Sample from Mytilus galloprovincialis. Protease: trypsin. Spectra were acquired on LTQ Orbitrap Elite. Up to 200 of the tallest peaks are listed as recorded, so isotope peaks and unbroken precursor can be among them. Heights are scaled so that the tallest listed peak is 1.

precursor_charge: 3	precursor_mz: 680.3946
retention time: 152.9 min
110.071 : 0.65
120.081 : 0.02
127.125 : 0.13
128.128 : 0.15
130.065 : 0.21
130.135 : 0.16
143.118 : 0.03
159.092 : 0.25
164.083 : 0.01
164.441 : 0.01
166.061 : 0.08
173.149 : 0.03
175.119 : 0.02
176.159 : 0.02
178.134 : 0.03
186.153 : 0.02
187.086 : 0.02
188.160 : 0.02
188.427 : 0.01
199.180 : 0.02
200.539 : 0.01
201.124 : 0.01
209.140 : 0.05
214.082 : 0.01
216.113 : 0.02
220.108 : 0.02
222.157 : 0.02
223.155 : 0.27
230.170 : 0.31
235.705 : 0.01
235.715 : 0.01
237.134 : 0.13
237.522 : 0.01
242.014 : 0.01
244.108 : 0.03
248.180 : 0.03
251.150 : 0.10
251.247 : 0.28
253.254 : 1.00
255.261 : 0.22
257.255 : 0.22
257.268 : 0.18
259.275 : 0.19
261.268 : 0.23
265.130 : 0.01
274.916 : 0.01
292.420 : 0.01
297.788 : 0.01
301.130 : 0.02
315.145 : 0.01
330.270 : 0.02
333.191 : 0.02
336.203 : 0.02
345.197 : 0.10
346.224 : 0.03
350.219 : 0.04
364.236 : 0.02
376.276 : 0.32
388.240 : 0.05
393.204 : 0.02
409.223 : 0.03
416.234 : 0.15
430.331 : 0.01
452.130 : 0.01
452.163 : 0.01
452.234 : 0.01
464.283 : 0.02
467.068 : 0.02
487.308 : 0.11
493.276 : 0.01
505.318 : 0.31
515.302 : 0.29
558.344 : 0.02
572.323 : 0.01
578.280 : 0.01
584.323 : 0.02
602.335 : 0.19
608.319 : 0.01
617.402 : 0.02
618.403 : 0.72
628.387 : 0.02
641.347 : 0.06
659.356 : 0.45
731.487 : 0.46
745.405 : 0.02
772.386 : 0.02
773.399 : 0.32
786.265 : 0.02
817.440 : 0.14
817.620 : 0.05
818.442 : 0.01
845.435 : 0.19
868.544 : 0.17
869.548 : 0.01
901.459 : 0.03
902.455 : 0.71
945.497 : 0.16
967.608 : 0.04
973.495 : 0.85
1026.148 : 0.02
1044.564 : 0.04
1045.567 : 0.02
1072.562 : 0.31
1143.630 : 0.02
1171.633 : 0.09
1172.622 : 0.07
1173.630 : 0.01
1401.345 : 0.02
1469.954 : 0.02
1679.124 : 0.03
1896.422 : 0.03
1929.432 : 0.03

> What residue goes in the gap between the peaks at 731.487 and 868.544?
It works out to 137.057, which fits histidine (H) (residue mass 137.059).

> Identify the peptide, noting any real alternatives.
#1 [TMT6plex]-DAVSGWGAVVHIIEK[TMT6plex] | 0.99

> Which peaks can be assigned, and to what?
973.50  b8
618.40  y3
902.46  b7
110.07  imm. H
731.49  y4
659.36  b5
376.28  y1
230.17  intact tag
1072.56  b9
505.32  y2
515.30  b3
223.16  HI-CO internal
159.09  imm. W
602.34  b4
845.44  b6
868.54  y5
945.50  a8
130.14  tag reporter
416.23  b2
128.13  tag reporter
817.44  a6
127.13  tag reporter
237.13  VH internal
487.31  a3
251.15  HI internal
345.20  b1
1171.63  b10
641.35  b5-H2O
209.14  VH-CO internal
388.24  a2
1044.56  a9
350.22  VHI internal
967.61  y6
244.11  GW internal
216.11  GW-CO internal
336.20  VVH internal
301.13  GWG internal
1045.57  a9 iso1
1143.63  a10
584.32  b4-H2O
364.24  HII internal
493.28  HIIE internal
315.15  WGA internal
869.55  y5 iso1
818.44  a6 iso1